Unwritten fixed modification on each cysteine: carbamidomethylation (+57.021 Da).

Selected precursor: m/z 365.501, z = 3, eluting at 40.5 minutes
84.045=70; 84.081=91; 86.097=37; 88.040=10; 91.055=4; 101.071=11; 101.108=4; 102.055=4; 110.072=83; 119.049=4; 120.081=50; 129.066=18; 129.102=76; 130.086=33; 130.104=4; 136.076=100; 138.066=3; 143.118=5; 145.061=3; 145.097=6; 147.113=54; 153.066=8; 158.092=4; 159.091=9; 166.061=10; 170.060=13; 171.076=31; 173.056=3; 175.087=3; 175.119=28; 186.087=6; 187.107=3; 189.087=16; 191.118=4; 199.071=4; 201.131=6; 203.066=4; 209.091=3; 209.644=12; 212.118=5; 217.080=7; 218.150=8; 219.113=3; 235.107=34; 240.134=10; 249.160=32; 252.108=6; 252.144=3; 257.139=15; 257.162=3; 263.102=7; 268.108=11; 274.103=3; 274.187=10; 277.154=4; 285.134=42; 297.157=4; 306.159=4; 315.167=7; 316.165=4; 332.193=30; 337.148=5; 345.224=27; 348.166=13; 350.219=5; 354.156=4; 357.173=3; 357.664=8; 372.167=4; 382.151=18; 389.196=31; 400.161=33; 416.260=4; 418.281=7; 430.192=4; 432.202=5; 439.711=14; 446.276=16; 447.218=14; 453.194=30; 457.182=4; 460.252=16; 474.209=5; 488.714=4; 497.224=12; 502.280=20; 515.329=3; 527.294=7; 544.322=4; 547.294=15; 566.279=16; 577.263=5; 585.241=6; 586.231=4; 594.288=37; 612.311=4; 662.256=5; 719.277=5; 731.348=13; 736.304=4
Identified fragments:
Q-NH3 immonium: 84.045
K-NH3 immonium: 84.081
D immonium: 88.040
Q immonium: 101.071
K immonium: 101.108
H immonium: 110.072
F immonium: 120.081
y1-H2O: 129.102
y1-NH3: 130.086
y1-H2O 13C: 130.104
y1: 147.113
a2: 189.087
b2-H2O: 199.071
b2: 217.080
y2-H2O: 257.162
y3-NH3: 315.167
y3: 332.193
y6-H2O²⁺: 357.173
y6-NH3²⁺: 357.664
internal DFH: 400.161
y4-NH3: 430.192
internal FHF: 432.202
y7²⁺: 439.711
y4: 447.218
internal HFDG: 457.182
y8-NH3²⁺: 488.714
y8²⁺: 497.224
y5-NH3: 577.263
y5: 594.288
y6: 731.348
Peptide: TDFHFDGQK (confident)
Mods: none | Elemental formula: C49H67N13O16 | Cleavages seen: 7 of 8

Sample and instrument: Material from Segatella baroniae B14 was analysed. Enzyme: trypsin. Precursors were fragmented using HCD; instrument: Q Exactive HF.